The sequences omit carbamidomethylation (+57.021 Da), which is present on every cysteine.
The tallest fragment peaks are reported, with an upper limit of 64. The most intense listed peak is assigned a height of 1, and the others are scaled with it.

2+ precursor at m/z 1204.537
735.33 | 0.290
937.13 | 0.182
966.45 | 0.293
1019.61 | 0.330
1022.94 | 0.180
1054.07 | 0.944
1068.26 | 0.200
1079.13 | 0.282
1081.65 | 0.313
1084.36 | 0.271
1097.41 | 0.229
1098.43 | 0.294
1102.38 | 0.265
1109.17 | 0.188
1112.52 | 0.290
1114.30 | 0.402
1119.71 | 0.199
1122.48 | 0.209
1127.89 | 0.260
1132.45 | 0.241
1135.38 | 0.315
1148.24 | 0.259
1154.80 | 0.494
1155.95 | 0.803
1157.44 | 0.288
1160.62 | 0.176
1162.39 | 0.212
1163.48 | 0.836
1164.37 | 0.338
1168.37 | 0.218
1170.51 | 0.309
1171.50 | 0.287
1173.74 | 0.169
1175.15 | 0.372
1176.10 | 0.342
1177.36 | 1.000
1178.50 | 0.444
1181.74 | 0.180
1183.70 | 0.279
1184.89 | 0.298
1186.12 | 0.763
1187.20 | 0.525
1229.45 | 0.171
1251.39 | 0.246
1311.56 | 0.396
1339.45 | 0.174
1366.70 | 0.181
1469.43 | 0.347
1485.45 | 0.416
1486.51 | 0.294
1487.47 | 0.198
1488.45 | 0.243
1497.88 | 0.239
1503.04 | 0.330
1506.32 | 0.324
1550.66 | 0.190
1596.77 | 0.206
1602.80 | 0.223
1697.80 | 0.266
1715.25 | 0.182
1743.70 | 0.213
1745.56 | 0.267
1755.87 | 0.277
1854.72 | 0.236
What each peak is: {"1097.41": "y11", "1755.87": "y18", "1854.72": "y19 +V", "1084.36": "b11", "1311.56": "b13 +NI", "1596.77": "b16 +GEV", "1697.80": "b17 +T"}
Interpretation: SHSEIVSGTGENIGEVTSGGFSPC
Confidence in the match: probable
Modifications: only the fixed ones; Elemental formula: C99H154N28O40S; Share of listed intensity explained: 9%; Bonds covered: 6 of 23; Precursor neutral mass: 2407.059 Da; Termini: one end was not made by the enzyme; Order not shown by the fragments: S1-I5, S7-E11, N12-I13, G14-V16, S18-C24

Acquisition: Digested with trypsin. Dissociation method: CID. Expect fragment mass errors of up to 0.5 m/z.